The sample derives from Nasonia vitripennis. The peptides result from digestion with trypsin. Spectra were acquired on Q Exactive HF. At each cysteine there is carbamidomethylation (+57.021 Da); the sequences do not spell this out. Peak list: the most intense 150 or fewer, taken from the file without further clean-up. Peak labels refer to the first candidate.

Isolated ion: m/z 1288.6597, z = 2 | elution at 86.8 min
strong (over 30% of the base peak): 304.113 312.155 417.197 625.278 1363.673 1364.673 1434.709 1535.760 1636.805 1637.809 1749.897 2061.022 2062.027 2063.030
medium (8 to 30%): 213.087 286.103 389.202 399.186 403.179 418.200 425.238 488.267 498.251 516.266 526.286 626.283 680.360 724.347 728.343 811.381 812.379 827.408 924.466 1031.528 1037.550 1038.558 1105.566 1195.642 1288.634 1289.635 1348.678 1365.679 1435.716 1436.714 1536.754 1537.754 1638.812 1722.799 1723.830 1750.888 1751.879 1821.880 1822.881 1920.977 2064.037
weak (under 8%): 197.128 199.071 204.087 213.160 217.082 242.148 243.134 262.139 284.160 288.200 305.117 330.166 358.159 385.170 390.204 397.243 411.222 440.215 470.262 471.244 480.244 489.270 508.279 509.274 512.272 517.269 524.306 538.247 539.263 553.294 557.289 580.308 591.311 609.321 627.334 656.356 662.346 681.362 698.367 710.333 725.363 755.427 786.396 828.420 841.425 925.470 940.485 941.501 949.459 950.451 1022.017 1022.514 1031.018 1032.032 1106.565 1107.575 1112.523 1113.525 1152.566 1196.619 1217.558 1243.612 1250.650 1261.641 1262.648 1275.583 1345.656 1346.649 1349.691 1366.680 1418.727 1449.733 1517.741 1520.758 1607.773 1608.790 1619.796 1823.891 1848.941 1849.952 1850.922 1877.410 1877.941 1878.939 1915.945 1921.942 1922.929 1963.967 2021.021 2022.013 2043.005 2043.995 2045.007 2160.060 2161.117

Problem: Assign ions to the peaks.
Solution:
197.128	int. VP
199.071	int. SE-18
213.087	int. PD
213.160	int. IV
217.082	int. SE
243.134	int. EI
262.139	y2
286.103	b3-18
304.113	b3
305.117	b3 M+1
312.155	int. VPD
330.166	int. SEI
389.202	a4
390.204	a4 M+1
399.186	b4-18
411.222	int. VPDV
417.197	b4
418.200	b4 M+1
425.238	int. IVPD
440.215	int. PNDL
488.267	a5
489.270	a5 M+1
498.251	b5-18
516.266	b5
517.269	b5 M+1
526.286	int. PDVLT
538.247	y4
553.294	int. PNDLL
625.278	y5
626.283	y5 M+1
627.334	int. PDVLTT
710.333	b7-18
724.347	y6
728.343	b7
811.381	y7
812.379	y7 M+1
827.408	b8
924.466	y8
925.470	y8 M+1
940.485	b9
1022.017	y19-18(2+)
1022.514	y19-18(2+) M+1
1031.018	y19(2+)
1031.528	y19(2+) M+1
1032.032	y19(2+) M+2
1037.550	y9
1038.558	y9 M+1
1152.566	y10
1345.656	y12-18
1346.649	y12-18 M+1
1363.673	y12
1364.673	y12 M+1
1365.679	y12 M+2
1366.680	y12 M+3
1434.709	y13
1435.716	y13 M+1
1436.714	y13 M+2
1517.741	y14-18
1535.760	y14
1536.754	y14 M+1
1537.754	y14 M+2
1619.796	y15-17
1636.805	y15
1637.809	y15 M+1
1638.812	y15 M+2
1749.897	y16
1750.888	y16 M+1
1751.879	y16 M+2
1848.941	y17
1849.952	y17 M+1
1963.967	y18
2021.021	b20-18
2022.013	b20-18 M+1
2043.005	y19-18
2043.995	y19-18 M+1
2045.007	y19-18 M+2
2061.022	y19
2062.027	y19 M+1
2063.030	y19 M+2
2064.037	y19 M+3

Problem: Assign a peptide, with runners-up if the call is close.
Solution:
1. SSEIVPDVLTTAPNDLLSVSFEDK, 90%

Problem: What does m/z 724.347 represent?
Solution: Ion: y6. m/z: 724.347. Corresponds to the last 6 residues (VSFEDK), charge 1+.

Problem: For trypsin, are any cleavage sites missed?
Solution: None were missed.

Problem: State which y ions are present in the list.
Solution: y2, y4, y5, y6, y7, y8, y9, y10, y12, y13, y14, y15, y16, y17, y18 and y19.

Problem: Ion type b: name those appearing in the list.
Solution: b3, b4, b5, b7, b8 and b9.